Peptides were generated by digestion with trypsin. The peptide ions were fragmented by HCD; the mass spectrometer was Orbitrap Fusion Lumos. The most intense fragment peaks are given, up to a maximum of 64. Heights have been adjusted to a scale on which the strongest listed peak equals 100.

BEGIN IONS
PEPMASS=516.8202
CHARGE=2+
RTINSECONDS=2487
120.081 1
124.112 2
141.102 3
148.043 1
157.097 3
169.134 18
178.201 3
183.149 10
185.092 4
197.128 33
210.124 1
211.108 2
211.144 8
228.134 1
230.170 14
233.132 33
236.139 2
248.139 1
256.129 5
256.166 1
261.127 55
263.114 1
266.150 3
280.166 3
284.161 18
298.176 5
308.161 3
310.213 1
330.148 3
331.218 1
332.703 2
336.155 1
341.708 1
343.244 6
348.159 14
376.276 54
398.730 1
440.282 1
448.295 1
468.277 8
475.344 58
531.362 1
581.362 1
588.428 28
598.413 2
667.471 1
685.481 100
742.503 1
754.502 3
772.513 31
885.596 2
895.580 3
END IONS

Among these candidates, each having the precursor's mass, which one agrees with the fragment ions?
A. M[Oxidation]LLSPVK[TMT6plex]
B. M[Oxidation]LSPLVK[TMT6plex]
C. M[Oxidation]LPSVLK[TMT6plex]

(B)
Matches among the b and y ions: 5 for A, 9 for B and 5 for C.

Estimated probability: 0.99
Fragment assignments:
  157.10 internal SP-CO
  183.15 internal PL-CO
  185.09 internal SP
  197.13 b2-CH4SO
  211.14 internal PL
  230.17 whole tag
  233.13 a2
  261.13 b2
  280.17 internal LSP-H2O
  284.16 b3-CH4SO
  298.18 internal LSP
  310.21 internal PLV
  330.15 b3-H2O
  343.24 y4++
  348.16 b3
  376.28 y1
  475.34 y2
  588.43 y3
  667.47 y4-H2O
  685.48 y4
  754.50 y5-H2O
  772.51 y5
  885.60 y6